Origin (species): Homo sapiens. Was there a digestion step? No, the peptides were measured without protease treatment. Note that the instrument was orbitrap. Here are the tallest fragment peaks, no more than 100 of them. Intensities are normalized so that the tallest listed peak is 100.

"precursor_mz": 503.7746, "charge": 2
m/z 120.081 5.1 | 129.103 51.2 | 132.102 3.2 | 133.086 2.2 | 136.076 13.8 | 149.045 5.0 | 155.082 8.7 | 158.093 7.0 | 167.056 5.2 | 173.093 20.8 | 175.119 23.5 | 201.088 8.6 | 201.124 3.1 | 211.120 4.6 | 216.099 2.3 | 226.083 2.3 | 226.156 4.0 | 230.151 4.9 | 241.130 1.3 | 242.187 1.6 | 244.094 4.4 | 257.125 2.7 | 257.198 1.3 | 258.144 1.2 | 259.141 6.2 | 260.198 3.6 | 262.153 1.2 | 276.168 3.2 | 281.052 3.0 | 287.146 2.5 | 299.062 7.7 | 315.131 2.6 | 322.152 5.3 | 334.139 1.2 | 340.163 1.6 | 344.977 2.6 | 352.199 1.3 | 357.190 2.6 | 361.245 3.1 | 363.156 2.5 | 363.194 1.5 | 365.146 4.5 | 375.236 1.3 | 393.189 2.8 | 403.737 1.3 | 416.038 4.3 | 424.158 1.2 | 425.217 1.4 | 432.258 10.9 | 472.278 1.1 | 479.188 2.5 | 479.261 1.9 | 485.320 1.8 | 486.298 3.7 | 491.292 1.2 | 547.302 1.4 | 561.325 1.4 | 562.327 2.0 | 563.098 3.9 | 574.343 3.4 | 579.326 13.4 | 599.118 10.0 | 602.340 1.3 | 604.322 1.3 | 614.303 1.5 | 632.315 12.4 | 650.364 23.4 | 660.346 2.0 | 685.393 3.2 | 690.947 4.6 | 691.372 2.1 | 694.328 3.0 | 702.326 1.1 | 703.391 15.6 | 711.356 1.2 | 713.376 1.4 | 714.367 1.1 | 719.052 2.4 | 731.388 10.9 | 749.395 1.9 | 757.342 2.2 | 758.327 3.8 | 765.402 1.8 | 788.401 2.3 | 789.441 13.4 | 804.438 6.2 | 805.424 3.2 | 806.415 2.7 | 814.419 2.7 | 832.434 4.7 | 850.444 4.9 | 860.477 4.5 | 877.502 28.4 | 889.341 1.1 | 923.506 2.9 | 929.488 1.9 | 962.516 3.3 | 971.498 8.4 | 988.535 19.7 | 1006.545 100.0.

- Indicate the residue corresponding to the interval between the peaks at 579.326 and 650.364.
  Gap 71.038: alanine (A), residue mass 71.037.

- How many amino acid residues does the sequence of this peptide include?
  Number of residues: 9.

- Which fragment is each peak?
  y1+ = 175.119, y2+ = 276.168, y3+ = 375.236, y4+ = 432.258, y5+ = 579.326, y6+ = 650.364, y7++ = 403.737, y8+ = 877.502, b2+ = 201.088, b3+ = 357.190, b6+ = 632.315, b7+ = 731.388, b8+ = 832.434, y1-NH3+ = 158.093, y2-NH3+ = 259.141, y7-NH3+ = 789.441, y8-NH3+ = 860.477, b3-NH3+ = 340.163, b6-H2O+ = 614.303, b7-H2O+ = 713.376, b8-H2O+ = 814.419, a2+ = 173.093, a6+ = 604.322, a7+ = 703.391, a8+ = 804.438, precursor+ = 1006.545, internal-GVT = 258.144, imm. F = 120.081

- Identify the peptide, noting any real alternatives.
  EARAFGVTR
Confidence in the match: 0.99

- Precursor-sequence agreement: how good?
  Since the calculated m/z is 503.7751, the error works out to -0.9 ppm.

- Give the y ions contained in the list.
  y1, y2, y3, y4, y5, y6, y7 and y8.